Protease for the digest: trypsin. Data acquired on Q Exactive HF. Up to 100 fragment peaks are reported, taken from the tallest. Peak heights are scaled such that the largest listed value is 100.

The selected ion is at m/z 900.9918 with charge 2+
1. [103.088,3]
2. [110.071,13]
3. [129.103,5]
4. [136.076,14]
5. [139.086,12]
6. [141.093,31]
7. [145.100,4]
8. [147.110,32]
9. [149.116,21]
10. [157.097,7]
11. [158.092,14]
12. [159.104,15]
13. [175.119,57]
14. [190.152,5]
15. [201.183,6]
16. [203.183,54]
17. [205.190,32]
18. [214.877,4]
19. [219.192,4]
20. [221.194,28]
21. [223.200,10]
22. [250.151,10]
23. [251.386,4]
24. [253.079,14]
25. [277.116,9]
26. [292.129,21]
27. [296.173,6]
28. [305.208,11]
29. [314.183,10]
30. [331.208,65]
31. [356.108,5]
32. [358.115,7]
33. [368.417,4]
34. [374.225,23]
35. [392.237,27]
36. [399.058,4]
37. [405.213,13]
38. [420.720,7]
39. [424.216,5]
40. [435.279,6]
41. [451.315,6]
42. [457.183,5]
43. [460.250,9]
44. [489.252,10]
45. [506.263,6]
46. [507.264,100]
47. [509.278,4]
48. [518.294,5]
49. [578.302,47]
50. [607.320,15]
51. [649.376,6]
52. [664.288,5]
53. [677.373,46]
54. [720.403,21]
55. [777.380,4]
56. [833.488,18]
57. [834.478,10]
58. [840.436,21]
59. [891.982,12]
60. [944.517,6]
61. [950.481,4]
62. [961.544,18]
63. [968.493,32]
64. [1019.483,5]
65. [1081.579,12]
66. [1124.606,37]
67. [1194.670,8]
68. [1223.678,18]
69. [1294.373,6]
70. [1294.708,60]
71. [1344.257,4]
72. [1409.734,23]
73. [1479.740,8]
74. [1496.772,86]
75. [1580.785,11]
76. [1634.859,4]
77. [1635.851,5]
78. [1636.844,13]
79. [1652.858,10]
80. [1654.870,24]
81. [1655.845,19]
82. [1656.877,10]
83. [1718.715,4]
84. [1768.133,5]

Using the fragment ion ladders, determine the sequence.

Precursor (2+) at m/z 900.9918: neutral mass 1799.969 Da.

y ladder (C-terminus first), start = water + proton (19.018):
y1 175.119: +156.101 = R
y? 331.208: +156.089 = a mass that would fit R, or G + V
y? 460.250: +129.042 = E
y? 607.320: +147.070 = F
y? 720.403: +113.083 = L/I
y? 833.488: +113.085 = L/I
y? 961.544: +128.056 = Q
y? 1124.606: +163.062 = Y
y? 1223.678: +99.072 = V
y? 1294.708: +71.030 = A
y? 1409.734: +115.026 = D
Step from the last y ion to MH+: 391.24 = S with the terminal +304.21

The b ladder begins at 1.007 (a proton) and is read from the N-terminus:
b1 392.237: +391.230 = S with the terminal +304.21
b2 507.264: +115.027 = D
b3 578.302: +71.038 = A
b4 677.373: +99.071 = V
b5 840.436: +163.063 = Y
b6 968.493: +128.057 = Q
b7 1081.579: +113.086 = L/I
b8 1194.670: +113.091 = L/I

From these steps alone: [iTRAQ8plex]-SDAVYQLLFE[gap 156.089]R. Mass does not tell L from I, so L stands for either.

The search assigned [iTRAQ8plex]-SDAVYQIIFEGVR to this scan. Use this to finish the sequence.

- GV: calculated 156.090, observed 156.089
The peptide's calculated mass is 1799.972 Da.

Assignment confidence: 99%
Peak annotations:
ion	m/z
internal-GV-CO	129.103
imm. Y	136.076
internal-GV	157.097
y1-NH3	158.092
y1	175.119
internal-FE	277.116
internal-YQ	292.129
y3-NH3	314.183
y3	331.208
b1	392.237
internal-YQI	405.213
y4	460.250
b2-H2O	489.252
b2	507.264
internal-YQII	518.294
b3	578.302
y5	607.320
a4	649.376
b4	677.373
y6	720.403
y7	833.488
b5	840.436
parent-H2O++	891.982
y8-NH3	944.517
b6-H2O	950.481
y8	961.544
b6	968.493
b7	1081.579
y9	1124.606
b8	1194.670
y10	1223.678
y11	1294.708
y12	1409.734